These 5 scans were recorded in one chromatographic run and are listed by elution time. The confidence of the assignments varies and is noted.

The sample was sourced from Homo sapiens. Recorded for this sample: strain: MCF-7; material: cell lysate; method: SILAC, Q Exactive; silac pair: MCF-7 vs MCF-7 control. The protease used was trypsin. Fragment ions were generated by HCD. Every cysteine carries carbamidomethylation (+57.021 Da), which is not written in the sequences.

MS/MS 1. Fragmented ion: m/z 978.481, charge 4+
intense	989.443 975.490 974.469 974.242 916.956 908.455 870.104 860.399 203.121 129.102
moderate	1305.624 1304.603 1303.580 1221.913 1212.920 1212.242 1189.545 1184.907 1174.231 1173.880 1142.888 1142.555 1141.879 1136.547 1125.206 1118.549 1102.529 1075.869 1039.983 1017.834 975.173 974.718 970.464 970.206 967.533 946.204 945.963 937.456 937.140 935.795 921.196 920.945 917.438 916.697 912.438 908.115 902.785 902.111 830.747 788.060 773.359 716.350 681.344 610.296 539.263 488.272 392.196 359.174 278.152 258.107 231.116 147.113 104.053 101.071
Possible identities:
1. MVQEAEKYKAEDEKQRDKVSSKNSLESYAFNMK [confident]
Calculated monoisotopic mass: 3909.8877 Da
Matched intensity: 59%
Fragment annotation:
y1 147.113
y2 278.152
y3 392.196
y4 539.263
y5 610.296
y6 773.359
y7 860.399
y8 989.443
y9 1102.529
y10 1189.545
y11 1303.580
y12 2+ 716.350
y16 2+ 916.956
y17 2+ 974.469
y29 3+ 1141.879
y30 3+ 1184.907
y31 4+ 920.945
b2 231.116
b3 359.174
b17 2+ 1039.983
b22 3+ 870.104
b23 3+ 908.115
b24 3+ 937.140
b26 3+ 1017.834
y1-H2O 129.102
y16-NH3 2+ 908.455
a2 203.121
internal QE 258.107
Q immonium 101.071
M immonium 104.053
y31 4+ iso1 921.196

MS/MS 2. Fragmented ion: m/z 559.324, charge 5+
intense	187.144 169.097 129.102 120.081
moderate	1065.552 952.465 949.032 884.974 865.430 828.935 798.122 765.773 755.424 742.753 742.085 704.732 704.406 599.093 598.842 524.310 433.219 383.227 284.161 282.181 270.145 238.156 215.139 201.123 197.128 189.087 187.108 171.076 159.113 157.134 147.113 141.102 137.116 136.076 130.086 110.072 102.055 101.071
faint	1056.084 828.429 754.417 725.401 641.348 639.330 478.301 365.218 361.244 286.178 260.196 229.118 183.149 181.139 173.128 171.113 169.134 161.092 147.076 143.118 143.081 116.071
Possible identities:
1. VSTLPAITLKLGGKGYKLSPEDYTLK [confident]
Calculated monoisotopic mass: 2791.5735 Da
Matched intensity: 50%
Fragment annotation:
y1 147.113
y2 260.196
y3 361.244
y4 524.310
y5 639.330
y7 865.430
y7 2+ 433.219
y8 952.465
y9 1065.552
y15 2+ 828.429
y16 2+ 884.974
y17 2+ 949.032
y19 2+ 1056.084
y19 3+ 704.406
y20 3+ 742.085
y21 3+ 765.773
y22 3+ 798.122
b2 187.108
y1-H2O 129.102
y1-NH3 130.086
b2-H2O 169.097
b3-H2O 270.145
b4-H2O 383.227
a2 159.113
internal LPA 282.181
internal AIT 286.178
E immonium 102.055
Y immonium 136.076
y15 2+ iso1 828.935

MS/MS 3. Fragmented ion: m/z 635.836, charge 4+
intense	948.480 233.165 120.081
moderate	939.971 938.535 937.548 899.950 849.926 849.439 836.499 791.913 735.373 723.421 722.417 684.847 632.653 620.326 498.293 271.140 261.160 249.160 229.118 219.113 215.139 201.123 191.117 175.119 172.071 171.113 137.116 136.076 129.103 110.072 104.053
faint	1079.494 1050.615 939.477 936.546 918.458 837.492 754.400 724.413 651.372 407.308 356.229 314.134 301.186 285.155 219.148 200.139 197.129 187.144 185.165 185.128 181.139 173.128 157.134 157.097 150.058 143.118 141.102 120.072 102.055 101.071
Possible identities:
1. LFVGNLPTDITEEDFKRLFER at M+1 [fairly confident]
Calculated monoisotopic mass: 2538.3118 Da
Matched intensity: 59%
Fragment annotation:
y1 175.119
y7 2+ 498.293
y9 2+ 620.326
y10 2+ 684.847
y11 2+ 735.373
y12 2+ 791.913
y14 2+ 899.950
y15 2+ 948.480
y15 3+ 632.653
b2 261.160
y15-NH3 2+ 939.971
b7-H2O 723.421
a2 233.165
internal VG-CO 129.103
internal VG 157.097
internal GN 172.071
internal IT-CO 187.144
internal IT-H2O 197.129
internal DI-CO 201.123
internal IT 215.139
internal DI 229.118
internal VGN 271.140
internal GNL 285.155
internal PTD 314.134
E immonium 102.055
F immonium 120.081

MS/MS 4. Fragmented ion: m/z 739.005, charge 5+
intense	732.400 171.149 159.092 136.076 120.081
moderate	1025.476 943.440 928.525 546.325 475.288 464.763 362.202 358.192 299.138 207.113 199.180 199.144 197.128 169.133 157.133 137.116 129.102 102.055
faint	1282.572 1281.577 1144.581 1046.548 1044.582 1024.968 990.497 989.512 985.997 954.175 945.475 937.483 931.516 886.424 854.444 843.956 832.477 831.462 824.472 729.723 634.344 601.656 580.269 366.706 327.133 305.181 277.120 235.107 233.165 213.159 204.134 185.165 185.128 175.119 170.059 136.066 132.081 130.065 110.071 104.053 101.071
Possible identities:
1. VVFEQTKVIADNVKDWSKVVLAYEPVWAIGTGK at M+1 [leaning]
2. VVFEQTKVIADN(deam)VKDWSKVVLAYEPVWAIGTGK [doubtful]
Fragment annotation under the best match:
y2 204.134
y3 305.181
y4 362.202
y5 475.288
y6 546.325
y7 732.400
y7 2+ 366.706
y8 831.462
y9 928.525
y9 2+ 464.763
b2 199.144
b8 931.516
b15 2+ 843.956
b19 3+ 729.723
y1-H2O 129.102
y7-NH3 2+ 358.192
a2 171.149
internal IA-CO 157.133
internal PV-CO 169.133
internal IA 185.128
internal VI-CO 185.165
internal PV 197.128
internal AY-CO 207.113
internal VI 213.159
internal AY 235.107
internal FE 277.120
Q immonium 101.071
E immonium 102.055
F immonium 120.081
Y immonium 136.076
W immonium 159.092

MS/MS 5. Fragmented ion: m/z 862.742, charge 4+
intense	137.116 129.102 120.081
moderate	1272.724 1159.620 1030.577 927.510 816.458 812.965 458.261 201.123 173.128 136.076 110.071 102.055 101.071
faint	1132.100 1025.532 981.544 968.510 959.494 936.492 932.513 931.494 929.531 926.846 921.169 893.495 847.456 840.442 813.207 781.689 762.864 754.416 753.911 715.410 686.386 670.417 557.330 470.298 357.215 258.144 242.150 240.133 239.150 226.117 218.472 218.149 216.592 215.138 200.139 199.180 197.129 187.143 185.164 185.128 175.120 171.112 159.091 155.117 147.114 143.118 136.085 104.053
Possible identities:
1. TVKEVLPALENNKEQIQKIIETLTQQLQAK [fairly confident]
Calculated monoisotopic mass: 3446.9348 Da
Matched intensity: 51%
Fragment annotation:
y1 147.114
y2 218.149
y6 715.410
y7 816.458
y8 929.531
y9 1030.577
y10 1159.620
y11 1272.724
y24 3+ 926.846
b2 201.123
b4 458.261
b5 557.330
b6 670.417
b15 2+ 847.456
y1-H2O 129.102
y2-H2O 200.139
y14-NH3 2+ 812.965
a2 173.128
internal VKE 357.215
internal KEVL 470.298
Q immonium 101.071
E immonium 102.055